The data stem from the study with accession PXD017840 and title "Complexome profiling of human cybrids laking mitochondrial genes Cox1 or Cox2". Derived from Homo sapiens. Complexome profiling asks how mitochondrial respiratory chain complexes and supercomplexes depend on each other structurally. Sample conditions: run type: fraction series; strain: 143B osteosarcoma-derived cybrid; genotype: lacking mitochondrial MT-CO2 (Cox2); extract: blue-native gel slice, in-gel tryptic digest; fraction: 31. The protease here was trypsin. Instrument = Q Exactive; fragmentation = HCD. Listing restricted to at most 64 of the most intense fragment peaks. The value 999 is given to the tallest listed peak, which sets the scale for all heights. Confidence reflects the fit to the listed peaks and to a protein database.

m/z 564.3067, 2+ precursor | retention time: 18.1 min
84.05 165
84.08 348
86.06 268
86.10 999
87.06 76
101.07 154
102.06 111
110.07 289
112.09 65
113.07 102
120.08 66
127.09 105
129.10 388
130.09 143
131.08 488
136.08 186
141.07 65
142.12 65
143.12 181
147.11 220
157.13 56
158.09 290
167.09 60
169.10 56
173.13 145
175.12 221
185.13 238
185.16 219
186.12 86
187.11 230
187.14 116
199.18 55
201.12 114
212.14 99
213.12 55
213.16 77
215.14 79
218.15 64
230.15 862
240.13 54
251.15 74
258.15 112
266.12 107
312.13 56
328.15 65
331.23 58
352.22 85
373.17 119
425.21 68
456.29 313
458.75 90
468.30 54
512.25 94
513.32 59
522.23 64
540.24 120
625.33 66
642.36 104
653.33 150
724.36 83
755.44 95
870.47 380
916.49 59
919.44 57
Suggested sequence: (cam)-TVDLSSHLAK 70%
Precursor neutral mass: 1126.599 Da
Interpreted peaks: {"86.10": "imm(L/I)", "230.15": "a2", "131.08": "a1", "129.10": "y1-H2O", "870.47": "y8", "84.08": "imm(K-NH3)", "110.07": "imm(H)", "185.13": "internal LA", "147.11": "y1", "130.09": "y1-NH3", "373.17": "b3", "201.12": "y2-NH3", "258.15": "b2", "642.36": "y6", "755.44": "y7", "251.15": "internal HL", "425.21": "internal LSSH", "625.33": "y6-NH3", "218.15": "y2", "331.23": "y3", "157.13": "internal LA-CO", "312.13": "internal SSH", "468.30": "y4", "240.13": "b2-H2O"}